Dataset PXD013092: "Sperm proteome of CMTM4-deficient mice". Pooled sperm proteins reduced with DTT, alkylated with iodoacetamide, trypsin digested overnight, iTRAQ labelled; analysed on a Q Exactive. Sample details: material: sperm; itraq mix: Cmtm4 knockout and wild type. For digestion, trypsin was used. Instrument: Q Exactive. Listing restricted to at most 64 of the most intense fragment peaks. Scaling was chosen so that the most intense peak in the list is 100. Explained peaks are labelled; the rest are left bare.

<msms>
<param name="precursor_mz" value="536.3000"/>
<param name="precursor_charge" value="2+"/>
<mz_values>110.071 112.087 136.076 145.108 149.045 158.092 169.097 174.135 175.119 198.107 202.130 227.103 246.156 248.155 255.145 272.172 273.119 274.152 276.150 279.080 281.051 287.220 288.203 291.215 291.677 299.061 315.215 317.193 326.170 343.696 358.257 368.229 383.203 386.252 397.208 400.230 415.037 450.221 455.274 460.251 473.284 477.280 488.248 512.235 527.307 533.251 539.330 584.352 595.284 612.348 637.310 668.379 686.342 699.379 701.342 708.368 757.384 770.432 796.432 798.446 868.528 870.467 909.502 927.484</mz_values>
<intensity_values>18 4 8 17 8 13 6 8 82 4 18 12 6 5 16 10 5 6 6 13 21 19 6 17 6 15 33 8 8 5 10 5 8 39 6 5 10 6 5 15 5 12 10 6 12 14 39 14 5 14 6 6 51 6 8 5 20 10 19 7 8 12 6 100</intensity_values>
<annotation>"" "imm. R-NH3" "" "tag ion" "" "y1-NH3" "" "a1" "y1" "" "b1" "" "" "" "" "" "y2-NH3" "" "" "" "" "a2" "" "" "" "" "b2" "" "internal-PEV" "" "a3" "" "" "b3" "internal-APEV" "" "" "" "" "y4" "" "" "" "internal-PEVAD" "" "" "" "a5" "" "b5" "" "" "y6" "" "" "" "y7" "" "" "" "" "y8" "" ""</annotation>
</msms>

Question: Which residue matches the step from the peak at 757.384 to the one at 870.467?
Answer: With a residue mass of 113.084, leucine or isoleucine (L/I) matches the gap of 113.083.

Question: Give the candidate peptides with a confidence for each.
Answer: [iTRAQ4plex]-GLAPEVADR
Chance of being right: 0.99

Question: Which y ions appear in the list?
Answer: y1, y4, y6, y7 and y8.